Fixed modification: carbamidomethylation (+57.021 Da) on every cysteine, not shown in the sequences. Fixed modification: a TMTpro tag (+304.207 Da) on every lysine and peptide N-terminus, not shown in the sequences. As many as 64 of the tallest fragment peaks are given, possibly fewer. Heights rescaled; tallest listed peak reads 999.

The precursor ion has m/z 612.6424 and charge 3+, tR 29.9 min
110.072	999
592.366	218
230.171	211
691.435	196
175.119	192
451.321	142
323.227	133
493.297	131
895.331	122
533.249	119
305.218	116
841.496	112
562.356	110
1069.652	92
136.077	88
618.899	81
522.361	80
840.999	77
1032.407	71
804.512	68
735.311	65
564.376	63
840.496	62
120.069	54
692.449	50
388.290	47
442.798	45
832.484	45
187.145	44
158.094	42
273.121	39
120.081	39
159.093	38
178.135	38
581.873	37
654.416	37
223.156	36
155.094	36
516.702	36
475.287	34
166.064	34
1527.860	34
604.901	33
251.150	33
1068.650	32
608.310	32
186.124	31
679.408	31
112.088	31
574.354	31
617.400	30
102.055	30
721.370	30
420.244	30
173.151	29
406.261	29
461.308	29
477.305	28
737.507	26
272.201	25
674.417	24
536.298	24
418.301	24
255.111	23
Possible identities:
1. TSVVIHCSDGWDR, probability 99%
Chemical formula: C72[13C]7H123N21[15N]2O25S; Explained intensity: 55%; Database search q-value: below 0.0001; Organism: Mus musculus; Measured neutral mass: 1834.905 Da; Order taken from the database: S8-D9, G10-D12
Ions assigned: [(110.072, "immonium H"), (112.088, "immonium R-NH3"), (158.094, "y1-NH3"), (159.093, "immonium W"), (175.119, "y1"), (223.156, "int IH-CO"), (251.150, "int IH"), (273.121, "y2-NH3"), (305.218, "cleaved tag"), (406.261, "b1"), (475.287, "b2-H2O"), (493.297, "b2"), (516.702, "y8++"), (533.249, "y4"), (564.376, "a3"), (574.354, "b3-H2O"), (592.366, "b3"), (691.435, "b4"), (735.311, "y6"), (804.512, "b5"), (895.331, "y7"), (1032.407, "y8")]

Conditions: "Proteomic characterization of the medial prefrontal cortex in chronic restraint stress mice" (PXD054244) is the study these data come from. The sample was sourced from Mus musculus. Experimental condition: material: medial prefrontal cortex. The sample was digested using trypsin. Acquisition was done on Orbitrap Fusion Lumos.